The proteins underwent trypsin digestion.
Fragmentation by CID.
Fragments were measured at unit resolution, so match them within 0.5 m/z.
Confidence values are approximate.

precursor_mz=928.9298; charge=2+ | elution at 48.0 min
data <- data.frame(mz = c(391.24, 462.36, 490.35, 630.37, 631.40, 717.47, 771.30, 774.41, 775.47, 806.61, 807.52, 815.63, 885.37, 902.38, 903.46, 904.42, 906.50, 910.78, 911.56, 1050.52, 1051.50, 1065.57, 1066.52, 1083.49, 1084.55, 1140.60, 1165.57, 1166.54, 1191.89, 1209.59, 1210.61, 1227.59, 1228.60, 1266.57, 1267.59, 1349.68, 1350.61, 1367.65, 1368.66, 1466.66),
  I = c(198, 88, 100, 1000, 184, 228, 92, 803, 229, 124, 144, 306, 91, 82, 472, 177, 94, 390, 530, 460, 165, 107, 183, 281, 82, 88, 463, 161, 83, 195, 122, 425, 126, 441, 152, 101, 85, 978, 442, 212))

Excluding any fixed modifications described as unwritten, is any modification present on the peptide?
No, none to report.

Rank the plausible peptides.
LNYVTTDFEGSPEQEK
Assignment confidence: 0.99
Next best: none in contention

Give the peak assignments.
630.37: y5; 1367.65: y12; 774.41: y7; 903.46: y8; 1165.57: y10; 1050.52: y9; 1368.66: y12 isotope; 1266.57: y11; 1227.59: b11; 815.63: y14++; 1083.49: b9; 775.47: y7 isotope; 717.47: y6; 1466.66: y13; 391.24: b3; 1209.59: b11-H2O; 631.40: y5 isotope; 1066.52: b9-NH3; 904.42: y8 isotope; 1051.50: y9 isotope; 1166.54: y10 isotope; 1267.59: y11 isotope; 807.52: b7; 1228.60: b11 isotope; 806.61: y14-H2O++; 1065.57: b9-H2O; 1349.68: y12-H2O; 490.35: b4; 885.37: y8-H2O; 1140.60: b10; 462.36: a4; 1084.55: b9 isotope

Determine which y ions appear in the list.
y5, y6, y7, y8, y9, y10, y11, y12, y13 and y14.

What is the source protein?
Ribose transport system substrate-binding protein (SAMN02745229_00825, A0A1M5V196, Butyrivibrio fibrisolvens), residues 74 to 89.

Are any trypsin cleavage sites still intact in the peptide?
No.

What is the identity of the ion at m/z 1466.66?
It is y13 at m/z 1466.66: the last 13 residues (VTTDFEGSPEQEK), charge 1+.